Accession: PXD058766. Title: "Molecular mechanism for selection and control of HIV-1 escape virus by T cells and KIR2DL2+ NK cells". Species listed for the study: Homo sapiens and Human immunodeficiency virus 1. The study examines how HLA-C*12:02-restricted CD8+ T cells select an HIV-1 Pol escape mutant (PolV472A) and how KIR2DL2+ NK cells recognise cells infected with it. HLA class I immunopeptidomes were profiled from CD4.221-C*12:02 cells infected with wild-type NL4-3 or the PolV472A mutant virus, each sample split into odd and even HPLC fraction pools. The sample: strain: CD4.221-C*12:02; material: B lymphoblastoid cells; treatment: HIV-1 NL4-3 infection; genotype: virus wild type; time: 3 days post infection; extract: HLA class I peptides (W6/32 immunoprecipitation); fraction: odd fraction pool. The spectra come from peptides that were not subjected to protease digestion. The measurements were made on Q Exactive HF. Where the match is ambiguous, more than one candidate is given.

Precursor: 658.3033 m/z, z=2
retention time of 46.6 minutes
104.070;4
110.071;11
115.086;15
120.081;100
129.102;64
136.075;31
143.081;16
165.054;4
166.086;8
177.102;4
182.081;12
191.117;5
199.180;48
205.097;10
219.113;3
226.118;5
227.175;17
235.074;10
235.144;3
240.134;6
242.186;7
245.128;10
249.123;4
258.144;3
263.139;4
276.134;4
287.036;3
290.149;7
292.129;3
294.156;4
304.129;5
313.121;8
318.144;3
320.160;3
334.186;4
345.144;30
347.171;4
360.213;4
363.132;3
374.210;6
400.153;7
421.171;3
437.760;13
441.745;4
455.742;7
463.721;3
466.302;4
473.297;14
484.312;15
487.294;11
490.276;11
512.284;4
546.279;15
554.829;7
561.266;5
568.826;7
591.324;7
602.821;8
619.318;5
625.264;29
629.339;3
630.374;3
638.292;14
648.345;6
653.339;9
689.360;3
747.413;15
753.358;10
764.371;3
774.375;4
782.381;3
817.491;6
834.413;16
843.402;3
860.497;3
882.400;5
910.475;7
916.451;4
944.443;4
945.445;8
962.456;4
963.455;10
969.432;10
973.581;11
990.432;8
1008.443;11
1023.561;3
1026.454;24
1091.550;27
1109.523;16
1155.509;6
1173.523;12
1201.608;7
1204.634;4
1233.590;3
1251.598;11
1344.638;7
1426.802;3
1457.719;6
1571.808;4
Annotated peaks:
166.086 y1
313.121 y2
400.153 y3
625.264 y5
753.358 y6
882.400 y7
969.432 y8
1026.454 y9
1173.523 y10
143.081 b2
290.149 b3
347.171 b4
916.451 b9
249.123 y2-CH4SO
561.266 y5-CH4SO
689.360 y6-CH4SO
962.456 y9-CH4SO
1008.443 y9-H2O
1109.523 y10-CH4SO
1155.509 y10-H2O
115.086 a2
276.134 AFG internal
292.129 FGS internal
363.132 QSM[Oxidation] internal
421.171 FGSE internal
120.081 imm(F)
Candidate: AAFGSEKPQSM[Oxidation]F (prob. 99%)
PTMs: oxidation on M11
Chemical formula: C58H86N14O19S
Precursor error: +0.5 ppm
Bonds covered: 9 of 11
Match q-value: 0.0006
Species: Homo sapiens
Measured neutral mass: 1314.592 Da
Residues the ladder does not order: P8-Q9